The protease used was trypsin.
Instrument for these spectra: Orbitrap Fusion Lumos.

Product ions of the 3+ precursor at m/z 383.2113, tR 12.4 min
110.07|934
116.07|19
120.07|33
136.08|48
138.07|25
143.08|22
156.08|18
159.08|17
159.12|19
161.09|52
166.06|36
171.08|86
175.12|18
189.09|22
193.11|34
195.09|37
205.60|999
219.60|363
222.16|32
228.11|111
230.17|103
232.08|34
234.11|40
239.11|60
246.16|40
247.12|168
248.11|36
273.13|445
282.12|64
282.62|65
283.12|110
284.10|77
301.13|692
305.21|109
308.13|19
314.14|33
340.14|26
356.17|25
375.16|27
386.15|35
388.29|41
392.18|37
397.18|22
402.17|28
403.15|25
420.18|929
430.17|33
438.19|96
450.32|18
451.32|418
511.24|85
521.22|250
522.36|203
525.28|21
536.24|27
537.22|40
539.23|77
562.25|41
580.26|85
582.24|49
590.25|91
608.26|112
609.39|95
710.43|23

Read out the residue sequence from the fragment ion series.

From precursor m/z 383.2113 and charge 3+, the neutral mass comes to 1146.612 Da.

y ladder, read from the C-terminal end, beginning with water plus a proton (19.018):
y1 451.32: +432.30 = K(+304.21)
y2 522.36: +71.04 = A
y3 609.39: +87.03 = S
y4 710.43: +101.04 = T
Gap from the last y ion to MH+: 437.19 = a gap (residues unknown)

b ions: N-terminus first, starting mass one proton (1.007):
b2 301.13: +300.12 = tentatively H + Y, or N + W, order unknown
b3 438.19: +137.06 = H
b4 539.23: +101.04 = T
From: last b ion; to: whole peptide (MH+ - H2O); difference: 590.38 = a gap (residues unknown)

So far the sequence reads [gap 300.12]HTSAK(tmtpro), with masses in place of the unread parts.

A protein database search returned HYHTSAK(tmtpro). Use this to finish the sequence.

Gap 300.12 -> HY (300.122)
Calculated mass 1146.611 Da; observed 1146.612 Da.

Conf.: near certain
Annotation: Imm-H (110.07), b3-H2O (420.18), b2 (301.13), a2 (273.13), y1 (451.32), b3²⁺ (219.60), b4-H2O (521.22), y2 (522.36), b5-H2O (608.26), b2-H2O (283.12), tag ion (305.21), b3 (438.19), y3 (609.39), int TS-H2O (171.08), a4 (511.24), b4 (539.23), int HT (239.11), int TS-CO (161.09), Imm-Y (136.08), y4 (710.43), int HTSA (397.18), int TS (189.09), int SA (159.08)